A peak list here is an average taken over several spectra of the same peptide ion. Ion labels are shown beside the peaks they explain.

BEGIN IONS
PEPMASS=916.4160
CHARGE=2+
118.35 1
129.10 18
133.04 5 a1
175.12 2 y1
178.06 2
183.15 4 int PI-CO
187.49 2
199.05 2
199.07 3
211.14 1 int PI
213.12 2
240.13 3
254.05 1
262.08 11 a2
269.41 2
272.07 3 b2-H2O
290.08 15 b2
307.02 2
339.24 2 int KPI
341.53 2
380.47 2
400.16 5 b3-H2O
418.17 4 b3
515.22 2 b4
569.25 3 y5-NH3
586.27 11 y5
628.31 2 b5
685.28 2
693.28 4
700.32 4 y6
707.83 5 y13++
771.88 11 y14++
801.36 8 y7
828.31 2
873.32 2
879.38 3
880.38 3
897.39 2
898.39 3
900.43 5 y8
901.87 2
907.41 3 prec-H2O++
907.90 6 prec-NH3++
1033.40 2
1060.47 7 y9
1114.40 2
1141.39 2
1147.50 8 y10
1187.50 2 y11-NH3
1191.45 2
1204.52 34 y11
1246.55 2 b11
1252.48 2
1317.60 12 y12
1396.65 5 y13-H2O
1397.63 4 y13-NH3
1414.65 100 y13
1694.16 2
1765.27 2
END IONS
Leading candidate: C[Carbamidomethyl]EKPIGSC[Carbamidomethyl]VTNPC[Carbamidomethyl]GPR
Probability: 99%
Other contenders: none found
Modifications: carbamidomethylation on C1, carbamidomethylation on C8 and carbamidomethylation on C13 | Formula: C73H122N24O25S3 | Monoisotopic mass: 1830.8175 Da | Share of listed intensity explained: 78% | Backbone bonds with an ion: 11 of 15 | Source protein: Keratin, type I cuticular Ha3-II (KRT33B, Q14525) | Location: 378-393

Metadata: This one is from Homo sapiens. For these spectra the fragmentation method was HCD.